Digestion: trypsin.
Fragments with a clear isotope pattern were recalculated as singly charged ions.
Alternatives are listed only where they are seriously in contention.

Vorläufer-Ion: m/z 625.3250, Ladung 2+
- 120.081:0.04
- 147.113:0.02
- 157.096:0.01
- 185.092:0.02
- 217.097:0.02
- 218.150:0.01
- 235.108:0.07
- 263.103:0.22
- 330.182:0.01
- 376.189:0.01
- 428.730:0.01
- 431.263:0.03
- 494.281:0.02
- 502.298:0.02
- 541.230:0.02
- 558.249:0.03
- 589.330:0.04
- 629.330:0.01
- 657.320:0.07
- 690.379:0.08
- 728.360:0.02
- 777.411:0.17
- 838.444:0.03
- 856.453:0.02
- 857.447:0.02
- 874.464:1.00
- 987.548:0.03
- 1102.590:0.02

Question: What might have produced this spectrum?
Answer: FDIPSTSANVAK
How sure: confident

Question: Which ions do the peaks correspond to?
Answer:
120.081	imm F
147.113	y1
157.096	internal PS-CO
185.092	internal PS
218.150	y2
235.108	a2
263.103	b2
376.189	b3
428.730	y9-H2O++
431.263	y4
494.281	y10++
502.298	y5
558.249	internal PSTSAN
589.330	y6
690.379	y7
777.411	y8
856.453	y9-H2O
874.464	y9
987.548	y10

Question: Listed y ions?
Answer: y1, y2, y4, y5, y6, y7, y8, y9 and y10.

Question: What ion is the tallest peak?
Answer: m/z: 874.464 | Ion: y9 | Description: the last 9 residues (PSTSANVAK), charge 1+

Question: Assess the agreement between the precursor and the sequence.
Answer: With a calculated m/z of 625.3248, the error comes to +0.3 ppm.